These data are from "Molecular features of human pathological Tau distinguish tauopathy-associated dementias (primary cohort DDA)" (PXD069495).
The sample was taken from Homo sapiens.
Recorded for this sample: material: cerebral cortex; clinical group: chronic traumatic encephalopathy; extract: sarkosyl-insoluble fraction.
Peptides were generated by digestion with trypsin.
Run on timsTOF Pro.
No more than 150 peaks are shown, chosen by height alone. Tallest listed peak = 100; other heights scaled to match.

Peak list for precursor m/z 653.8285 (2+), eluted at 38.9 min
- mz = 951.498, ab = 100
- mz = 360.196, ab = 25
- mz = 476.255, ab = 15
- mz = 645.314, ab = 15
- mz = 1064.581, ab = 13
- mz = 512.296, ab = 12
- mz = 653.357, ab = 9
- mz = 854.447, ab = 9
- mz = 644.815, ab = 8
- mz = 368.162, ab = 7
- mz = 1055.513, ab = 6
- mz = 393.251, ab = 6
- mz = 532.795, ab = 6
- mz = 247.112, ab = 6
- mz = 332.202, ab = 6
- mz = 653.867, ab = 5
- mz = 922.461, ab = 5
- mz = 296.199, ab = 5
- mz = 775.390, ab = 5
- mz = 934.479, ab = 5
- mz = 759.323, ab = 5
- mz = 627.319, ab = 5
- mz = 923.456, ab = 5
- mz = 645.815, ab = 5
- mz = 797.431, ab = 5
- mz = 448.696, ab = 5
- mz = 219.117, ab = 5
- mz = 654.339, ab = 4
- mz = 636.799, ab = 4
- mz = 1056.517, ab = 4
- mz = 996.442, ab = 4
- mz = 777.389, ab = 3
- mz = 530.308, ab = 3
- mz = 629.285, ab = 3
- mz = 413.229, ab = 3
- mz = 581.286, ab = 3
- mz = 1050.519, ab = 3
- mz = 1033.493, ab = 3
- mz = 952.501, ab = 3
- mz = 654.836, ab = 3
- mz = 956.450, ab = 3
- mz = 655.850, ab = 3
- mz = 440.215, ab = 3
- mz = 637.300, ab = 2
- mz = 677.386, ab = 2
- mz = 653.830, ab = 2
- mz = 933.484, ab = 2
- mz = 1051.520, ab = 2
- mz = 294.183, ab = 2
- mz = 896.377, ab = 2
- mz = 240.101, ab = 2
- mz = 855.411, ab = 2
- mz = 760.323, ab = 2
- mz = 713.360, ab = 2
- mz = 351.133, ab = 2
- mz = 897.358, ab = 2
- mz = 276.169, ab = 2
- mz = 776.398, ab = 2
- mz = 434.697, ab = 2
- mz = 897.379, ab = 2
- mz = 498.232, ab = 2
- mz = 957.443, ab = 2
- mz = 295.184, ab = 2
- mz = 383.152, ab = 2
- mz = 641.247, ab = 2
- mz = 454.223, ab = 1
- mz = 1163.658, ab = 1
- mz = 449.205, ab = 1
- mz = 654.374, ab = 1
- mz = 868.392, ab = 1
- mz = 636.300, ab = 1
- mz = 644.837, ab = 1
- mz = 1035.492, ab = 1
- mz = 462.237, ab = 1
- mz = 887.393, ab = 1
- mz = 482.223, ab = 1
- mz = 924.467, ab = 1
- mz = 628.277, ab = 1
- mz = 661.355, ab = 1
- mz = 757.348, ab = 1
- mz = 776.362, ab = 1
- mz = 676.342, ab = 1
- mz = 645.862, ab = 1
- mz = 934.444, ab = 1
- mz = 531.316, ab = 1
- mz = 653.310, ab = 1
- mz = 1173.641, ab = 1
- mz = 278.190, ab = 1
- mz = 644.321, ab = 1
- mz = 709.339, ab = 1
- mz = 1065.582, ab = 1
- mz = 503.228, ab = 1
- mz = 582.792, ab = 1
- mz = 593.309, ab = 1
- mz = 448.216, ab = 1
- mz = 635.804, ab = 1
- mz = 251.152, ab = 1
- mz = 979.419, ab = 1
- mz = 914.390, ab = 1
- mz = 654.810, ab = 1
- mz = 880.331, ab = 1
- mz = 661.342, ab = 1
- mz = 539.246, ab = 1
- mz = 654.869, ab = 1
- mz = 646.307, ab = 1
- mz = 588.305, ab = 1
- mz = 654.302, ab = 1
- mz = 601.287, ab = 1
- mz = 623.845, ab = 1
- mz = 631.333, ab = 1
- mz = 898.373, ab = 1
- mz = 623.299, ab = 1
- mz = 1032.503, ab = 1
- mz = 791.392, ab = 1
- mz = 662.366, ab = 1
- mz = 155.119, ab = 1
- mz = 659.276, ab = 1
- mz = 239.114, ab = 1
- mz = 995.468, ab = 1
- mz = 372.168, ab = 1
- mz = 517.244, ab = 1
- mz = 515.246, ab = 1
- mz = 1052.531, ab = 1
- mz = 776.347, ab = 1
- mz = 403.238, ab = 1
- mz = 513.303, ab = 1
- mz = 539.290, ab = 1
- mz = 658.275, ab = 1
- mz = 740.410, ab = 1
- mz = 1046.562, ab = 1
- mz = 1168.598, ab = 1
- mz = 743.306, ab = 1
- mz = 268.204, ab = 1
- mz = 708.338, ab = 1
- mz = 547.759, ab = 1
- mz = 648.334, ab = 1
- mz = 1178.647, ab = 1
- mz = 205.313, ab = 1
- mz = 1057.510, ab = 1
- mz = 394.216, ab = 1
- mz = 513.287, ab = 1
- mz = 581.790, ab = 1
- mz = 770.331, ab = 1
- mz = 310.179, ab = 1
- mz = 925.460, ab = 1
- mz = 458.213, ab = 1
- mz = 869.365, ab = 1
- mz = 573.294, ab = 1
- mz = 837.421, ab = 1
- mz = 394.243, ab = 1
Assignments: 645.314 precursor-NH3^2+, 512.296 y4-H2O, 644.815 precursor-H2O^2+, 368.162 b3-NH3, 393.251 y3, 922.461 y7, 775.390 y6, 759.323 b6-H2O, 645.815 precursor-NH3^2+ iso1, 448.696 b7-H2O^2+, 996.442 b8-NH3, 530.308 y4, 581.286 y9-NH3^2+, 1050.519 y8, 1033.493 y8-NH3, 1051.520 y8 iso1, 294.183 y2, 896.377 b7-H2O, 240.101 b2-NH3, 760.323 b6-H2O iso1, 897.358 b7-NH3, 276.169 y2-H2O, 776.398 y6 iso1, 897.379 b7-H2O iso1, 498.232 b8-H2O^2+, 383.152 internal NMH, 628.277 b5-H2O, 661.355 y5, 531.316 y4 iso1, 644.321 y5-NH3, 914.390 b7, 239.114 b2-H2O, 517.244 y8-NH3^2+, 515.246 internal MHVF, 1052.531 y8 iso2, 513.303 y4-H2O iso1, 513.287 y4-NH3, 581.790 y9-NH3^2+ iso1
Suggested sequence: QQQFNMHVFK
Match confidence: 0.99
Modifications: none | Precursor mass error: +10.4 ppm | Share of listed intensity explained: 25% | Bonds covered: 7 of 9 | Peptide ends: one end was not made by the enzyme